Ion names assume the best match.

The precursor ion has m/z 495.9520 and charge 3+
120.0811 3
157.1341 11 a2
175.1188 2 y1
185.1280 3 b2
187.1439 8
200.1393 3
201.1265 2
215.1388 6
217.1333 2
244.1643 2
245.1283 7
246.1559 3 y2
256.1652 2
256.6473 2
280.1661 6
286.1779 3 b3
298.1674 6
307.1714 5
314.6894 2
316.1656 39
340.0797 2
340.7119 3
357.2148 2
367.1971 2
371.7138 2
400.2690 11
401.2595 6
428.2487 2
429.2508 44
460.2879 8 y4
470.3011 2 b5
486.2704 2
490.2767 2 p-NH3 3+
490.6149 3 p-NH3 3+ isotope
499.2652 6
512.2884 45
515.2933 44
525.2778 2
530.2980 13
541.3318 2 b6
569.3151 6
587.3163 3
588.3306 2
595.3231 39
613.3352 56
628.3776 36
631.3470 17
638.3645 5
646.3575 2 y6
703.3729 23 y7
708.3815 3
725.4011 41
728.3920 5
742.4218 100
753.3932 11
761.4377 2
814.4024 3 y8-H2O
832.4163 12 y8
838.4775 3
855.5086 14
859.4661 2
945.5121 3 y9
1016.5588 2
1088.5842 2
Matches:
#1 AITLAALEGGETIAR - 0.90
Modified residues: none | Error: +9.6 ppm | Explained intensity: 11% | Backbone bonds with an ion: 10 of 14 | Neutral mass: 1484.834 Da

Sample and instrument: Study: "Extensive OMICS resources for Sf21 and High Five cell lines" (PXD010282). Species in the dataset: Spodoptera frugiperda and Trichoplusia ni. Experimental condition: strain: High Five; material: cells; extract: tryptic peptides, high pH reversed-phase prefractionated; method: MaxQuant Andromeda peak list, HCD FTMS. Enzymatic digestion was performed using trypsin. Peaks come from MaxQuant's processed lists, in which most multiply charged fragments are given as 1+.